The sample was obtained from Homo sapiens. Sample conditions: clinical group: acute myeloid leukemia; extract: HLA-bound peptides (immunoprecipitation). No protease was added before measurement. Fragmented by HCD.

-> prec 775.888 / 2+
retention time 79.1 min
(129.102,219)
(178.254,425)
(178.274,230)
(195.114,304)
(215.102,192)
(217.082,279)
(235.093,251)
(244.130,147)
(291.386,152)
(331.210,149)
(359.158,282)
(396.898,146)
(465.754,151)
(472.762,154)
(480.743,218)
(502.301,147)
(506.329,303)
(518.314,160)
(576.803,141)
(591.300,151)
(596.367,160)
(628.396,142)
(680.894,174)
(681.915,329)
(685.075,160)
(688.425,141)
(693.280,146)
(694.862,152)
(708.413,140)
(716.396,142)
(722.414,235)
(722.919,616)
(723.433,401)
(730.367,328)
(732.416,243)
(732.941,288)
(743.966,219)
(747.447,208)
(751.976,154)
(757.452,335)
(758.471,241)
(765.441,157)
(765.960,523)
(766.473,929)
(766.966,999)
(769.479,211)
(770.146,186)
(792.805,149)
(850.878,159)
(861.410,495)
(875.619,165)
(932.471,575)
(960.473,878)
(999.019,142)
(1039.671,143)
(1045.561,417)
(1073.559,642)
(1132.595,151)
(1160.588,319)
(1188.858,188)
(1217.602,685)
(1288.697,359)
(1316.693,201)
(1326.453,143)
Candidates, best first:
1) MGSRLGQMVLSGVDT, almost certain, 99%
Intensity explained: 32%
Backbone bonds with an ion: 7 of 14
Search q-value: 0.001
From protein: Perilipin-3 (PLIN3, O60664)
Stretches of unproven order: M1-Q7, D14-T15
Peak annotations: {"y2-H2O": 217.082, "y2": 235.093, "internal SGV": 244.130, "internal SGVD": 359.158, "b9 2+": 480.743, "y6": 591.300, "b7": 730.367, "b8": 861.410, "b9": 960.473, "a10": 1045.561, "b10": 1073.559, "a11": 1132.595, "b11": 1160.588, "b12": 1217.602, "a13": 1288.697, "b13": 1316.693}